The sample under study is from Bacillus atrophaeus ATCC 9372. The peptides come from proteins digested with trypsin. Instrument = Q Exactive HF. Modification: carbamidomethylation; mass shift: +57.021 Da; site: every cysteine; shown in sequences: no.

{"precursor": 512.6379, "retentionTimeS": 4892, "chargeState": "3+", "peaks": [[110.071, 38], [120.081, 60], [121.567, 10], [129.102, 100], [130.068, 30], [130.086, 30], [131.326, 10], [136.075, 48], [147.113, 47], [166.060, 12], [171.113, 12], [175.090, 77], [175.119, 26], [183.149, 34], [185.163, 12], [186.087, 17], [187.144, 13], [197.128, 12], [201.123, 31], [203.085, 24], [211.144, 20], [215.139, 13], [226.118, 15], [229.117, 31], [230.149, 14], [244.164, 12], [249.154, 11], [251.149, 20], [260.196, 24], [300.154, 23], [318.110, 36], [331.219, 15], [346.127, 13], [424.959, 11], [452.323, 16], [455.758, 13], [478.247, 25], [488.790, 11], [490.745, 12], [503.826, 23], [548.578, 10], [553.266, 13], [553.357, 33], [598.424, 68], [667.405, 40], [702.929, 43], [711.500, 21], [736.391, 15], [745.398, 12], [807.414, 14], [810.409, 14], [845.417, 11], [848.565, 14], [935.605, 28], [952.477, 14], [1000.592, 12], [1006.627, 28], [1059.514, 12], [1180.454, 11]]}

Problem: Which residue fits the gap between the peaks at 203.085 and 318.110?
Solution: Between the peaks lies a gap of 115.025, matching aspartate (D), for which the residue mass is 115.027.

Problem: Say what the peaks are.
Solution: 110.071: imm. H, 129.102: y1-H2O, 130.086: y1-NH3, 147.113: y1, 171.113: VA internal, 175.090: a2, 183.149: LP-CO internal, 201.123: DI-CO internal, 203.085: b2, 211.144: LP internal, 229.117: DI internal, 251.149: HL internal, 260.196: y2, 300.154: ADI internal, 318.110: b3, 452.323: LPLK internal, 503.826: y9^2, 553.357: y10^2, 598.424: y5, 667.405: y12^2, 702.929: y13^2, 711.500: y6, 848.565: y7, 935.605: y8, 1006.627: y9

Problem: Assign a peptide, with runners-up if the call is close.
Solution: MADIVASHLPLKLK
Reliability: 0.99

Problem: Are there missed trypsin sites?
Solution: n = 1; after K12.

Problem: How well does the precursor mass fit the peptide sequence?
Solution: The calculated m/z comes out at 512.6374, for an error of +0.9 ppm.

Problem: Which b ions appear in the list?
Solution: b2 and b3.

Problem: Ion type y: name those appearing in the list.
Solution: y1, y2, y5, y6, y7, y8, y9, y10, y12 and y13.